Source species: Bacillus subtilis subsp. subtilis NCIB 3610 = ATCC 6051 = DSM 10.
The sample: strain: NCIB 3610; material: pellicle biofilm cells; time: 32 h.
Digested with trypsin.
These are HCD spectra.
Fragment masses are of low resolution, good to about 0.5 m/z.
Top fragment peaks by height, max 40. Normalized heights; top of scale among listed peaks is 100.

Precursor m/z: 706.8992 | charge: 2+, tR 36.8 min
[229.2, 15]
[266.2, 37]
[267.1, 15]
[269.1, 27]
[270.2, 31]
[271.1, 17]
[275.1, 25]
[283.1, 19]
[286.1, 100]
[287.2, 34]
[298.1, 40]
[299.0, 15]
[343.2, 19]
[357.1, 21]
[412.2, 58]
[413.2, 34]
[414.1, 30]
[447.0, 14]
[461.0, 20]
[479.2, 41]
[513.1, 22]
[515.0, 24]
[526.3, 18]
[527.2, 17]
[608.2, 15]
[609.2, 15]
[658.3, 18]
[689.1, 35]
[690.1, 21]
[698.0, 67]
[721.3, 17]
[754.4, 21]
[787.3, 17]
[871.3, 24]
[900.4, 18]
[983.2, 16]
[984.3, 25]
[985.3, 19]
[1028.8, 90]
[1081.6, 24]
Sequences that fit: {"GLDVGAIEFVHKK": "confident, 99%"}
Modifications: none | Elemental formula: C65H105N17O18 | Theoretical neutral mass: 1411.7823 Da | Intensity explained: 34% | Taxon: Bacillus subtilis | Measured neutral mass: 1411.784 Da
Matched peaks: 275.1: y2, 412.2: y3, 658.3: y5, 787.3: y6, 900.4: y7, 286.1: b3, 513.1: b6, 269.1: b3-NH3, 608.2: b7-H2O, 357.1: a4, 698.0: parent-H2O++